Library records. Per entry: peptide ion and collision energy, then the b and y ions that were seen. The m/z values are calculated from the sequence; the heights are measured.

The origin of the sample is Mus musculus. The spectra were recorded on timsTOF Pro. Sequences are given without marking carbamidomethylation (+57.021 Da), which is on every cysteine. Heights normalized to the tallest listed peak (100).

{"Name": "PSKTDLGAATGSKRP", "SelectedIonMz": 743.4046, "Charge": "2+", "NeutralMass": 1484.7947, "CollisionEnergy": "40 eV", "mz_array": [313.187, 414.235, 529.262, 544.320, 642.346, 645.368, 699.367, 716.405, 770.404, 787.442, 841.441, 844.464, 957.548, 1072.575], "intensity_array": [64, 54, 46, 50, 100, 43, 42, 89, 79, 70, 29, 57, 84, 10], "assignment": ["b(3)", "b(4)", "b(5)", "y(5)", "b(6)", "y(6)", "b(7)", "y(7)", "b(8)", "y(8)", "b(9)", "y(9)", "y(10)", "y(11)"]}

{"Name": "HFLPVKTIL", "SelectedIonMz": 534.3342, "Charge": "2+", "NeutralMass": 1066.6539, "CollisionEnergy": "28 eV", "mz_array": [398.219, 474.329, 495.271, 573.397, 594.340, 670.450, 722.435, 783.534, 823.482, 930.602], "intensity_array": [36, 20, 10, 21, 100, 33, 31, 37, 45, 30], "assignment": ["b(3)", "y(4)", "b(4)", "y(5)", "b(5)", "y(6)", "b(6)", "y(7)", "b(7)", "y(8)"]}

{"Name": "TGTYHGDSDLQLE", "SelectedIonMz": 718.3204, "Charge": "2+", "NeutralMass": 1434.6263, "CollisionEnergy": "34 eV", "mz_array": [389.203, 502.287, 560.246, 617.314, 732.295, 819.327, 934.354, 1013.453, 1047.438], "intensity_array": [65, 46, 53, 55, 62, 46, 100, 87, 80], "assignment": ["y(3)", "y(4)", "b(5)", "y(5)", "b(7)", "b(8)", "b(9)", "y(9)", "b(10)"]}

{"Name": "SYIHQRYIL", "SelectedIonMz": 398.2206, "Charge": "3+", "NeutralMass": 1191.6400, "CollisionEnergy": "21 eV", "mz_array": [393.206, 415.238, 471.780, 474.738, 501.246, 531.280, 553.311, 564.350, 692.409, 829.468, 948.469], "intensity_array": [97, 59, 80, 63, 17, 39, 100, 47, 46, 23, 26], "assignment": ["b(6)^2", "y(6)^2", "y(7)^2", "b(7)^2", "b(4)", "b(8)^2", "y(8)^2", "y(4)", "y(5)", "y(6)", "b(7)"]}

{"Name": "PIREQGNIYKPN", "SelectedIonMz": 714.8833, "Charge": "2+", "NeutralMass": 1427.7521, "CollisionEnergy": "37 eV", "mz_array": [358.208, 521.272, 634.356, 795.411, 908.495, 1071.558], "intensity_array": [88, 100, 56, 44, 58, 47], "assignment": ["y(3)", "y(4)", "y(5)", "b(7)", "b(8)", "b(9)"]}

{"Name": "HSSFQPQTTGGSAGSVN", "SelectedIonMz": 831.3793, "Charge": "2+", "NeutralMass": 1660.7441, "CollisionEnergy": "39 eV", "mz_array": [312.130, 376.183, 447.220, 459.199, 534.252, 587.257, 591.273, 648.295, 684.310, 749.342, 812.369, 850.390, 913.416, 1014.464, 1071.485, 1075.501], "intensity_array": [37, 23, 26, 26, 22, 100, 32, 35, 20, 34, 32, 31, 20, 37, 5, 50], "assignment": ["b(3)", "y(4)", "y(5)", "b(4)", "y(6)", "b(5)", "y(7)", "y(8)", "b(6)", "y(9)", "b(7)", "y(10)", "b(8)", "b(9)", "b(10)", "y(12)"]}

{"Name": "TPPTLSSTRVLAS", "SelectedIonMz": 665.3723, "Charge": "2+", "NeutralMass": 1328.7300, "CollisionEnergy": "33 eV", "mz_array": [296.160, 510.292, 545.341, 597.324, 646.388, 684.356, 733.420, 820.452, 933.536, 1034.584], "intensity_array": [59, 86, 62, 48, 71, 69, 100, 79, 21, 67], "assignment": ["b(3)", "b(5)", "y(5)", "b(6)", "y(6)", "b(7)", "y(7)", "y(8)", "y(9)", "y(10)"]}